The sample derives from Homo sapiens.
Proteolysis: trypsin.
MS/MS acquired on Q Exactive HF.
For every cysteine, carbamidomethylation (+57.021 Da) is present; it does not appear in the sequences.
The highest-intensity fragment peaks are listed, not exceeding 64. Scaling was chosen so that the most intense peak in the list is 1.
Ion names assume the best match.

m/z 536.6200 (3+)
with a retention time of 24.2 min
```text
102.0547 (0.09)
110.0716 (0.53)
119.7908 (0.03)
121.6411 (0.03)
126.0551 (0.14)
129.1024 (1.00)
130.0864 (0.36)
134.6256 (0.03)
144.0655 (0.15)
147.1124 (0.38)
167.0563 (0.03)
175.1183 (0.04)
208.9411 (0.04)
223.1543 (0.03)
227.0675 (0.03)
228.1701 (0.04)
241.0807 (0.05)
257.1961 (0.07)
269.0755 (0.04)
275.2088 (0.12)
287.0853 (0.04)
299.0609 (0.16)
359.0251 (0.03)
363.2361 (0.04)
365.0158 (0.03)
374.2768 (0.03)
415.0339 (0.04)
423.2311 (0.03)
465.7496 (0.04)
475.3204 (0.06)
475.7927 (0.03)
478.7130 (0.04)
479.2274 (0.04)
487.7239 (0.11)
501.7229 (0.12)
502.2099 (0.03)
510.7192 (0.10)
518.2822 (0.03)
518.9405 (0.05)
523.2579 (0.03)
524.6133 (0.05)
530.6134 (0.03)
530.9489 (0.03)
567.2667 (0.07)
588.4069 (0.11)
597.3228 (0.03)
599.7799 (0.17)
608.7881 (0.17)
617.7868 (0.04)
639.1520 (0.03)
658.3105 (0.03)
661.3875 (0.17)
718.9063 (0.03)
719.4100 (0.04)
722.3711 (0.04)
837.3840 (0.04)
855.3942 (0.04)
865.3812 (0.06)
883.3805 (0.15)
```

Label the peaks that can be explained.
102.0547: Imm-E
110.0716: Imm-H
129.1024: y1-H2O
130.0864: y1-NH3
144.0655: a1
147.1124: y1
228.1701: int VK
257.1961: y2-H2O
269.0755: b2-H2O
275.2088: y2
287.0853: b2
363.2361: y6^2
374.2768: y3
423.2311: int AHLT
475.3204: y4
475.7927: y9^2
501.7229: b9-H2O^2
502.2099: b9-NH3^2
510.7192: b9^2
530.6134: precursor-H2O^3
530.9489: precursor-NH3^3
567.2667: b10^2
588.4069: y5
608.7881: b11-H2O^2
617.7868: b11^2
658.3105: b12-H2O^2
661.3875: y12^2
718.9063: y13^2
719.4100: y13^2 iso1
722.3711: b13-H2O^2
855.3942: a8
865.3812: b8-H2O
883.3805: b8

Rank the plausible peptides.
(+42.01)-EDSQRPGAHLTVKK
Posterior probability: 85%
Next best: something else 15%

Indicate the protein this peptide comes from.
Heterogeneous nuclear ribonucleoprotein A1 (HNRNPA1, P09651), residues 93 to 106 (shared; other genes: 1).

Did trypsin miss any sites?
The number of missed sites is 1: after K13.